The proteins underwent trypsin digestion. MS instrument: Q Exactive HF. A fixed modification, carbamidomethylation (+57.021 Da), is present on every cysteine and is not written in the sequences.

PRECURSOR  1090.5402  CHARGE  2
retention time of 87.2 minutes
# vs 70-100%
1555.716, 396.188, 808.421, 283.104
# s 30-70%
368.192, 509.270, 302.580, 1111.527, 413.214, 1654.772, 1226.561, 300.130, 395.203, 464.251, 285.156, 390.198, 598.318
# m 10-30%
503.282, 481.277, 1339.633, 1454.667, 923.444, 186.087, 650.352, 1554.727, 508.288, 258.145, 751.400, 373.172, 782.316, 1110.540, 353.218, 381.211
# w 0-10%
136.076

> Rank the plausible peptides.
1) QGNLLVTDLDSTN(+0.98)GTFINEK	secure

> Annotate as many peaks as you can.
* 390.198 = y3
* 503.282 = y4
* 650.352 = y5
* 751.400 = y6
* 808.421 = y7
* 923.444 = y8
* 1111.527 = y10
* 1226.561 = y11
* 1339.633 = y12
* 1454.667 = y13
* 1555.716 = y14
* 1654.772 = y15
* 186.087 = b2
* 300.130 = b3
* 413.214 = b4
* 258.145 = y2-18
* 373.172 = y3-17
* 283.104 = b3-17
* 395.203 = b4-18
* 396.188 = b4-17
* 508.288 = b5-18
* 509.270 = b5-17
* 285.156 = int(GNL)

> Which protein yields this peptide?
FHA domain-containing protein At4g14490 family (KK1_034187, A0A151RP70), residues 41 to 60.

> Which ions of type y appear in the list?
y3, y4, y5, y6, y7, y8, y10, y11, y12, y13, y14 and y15.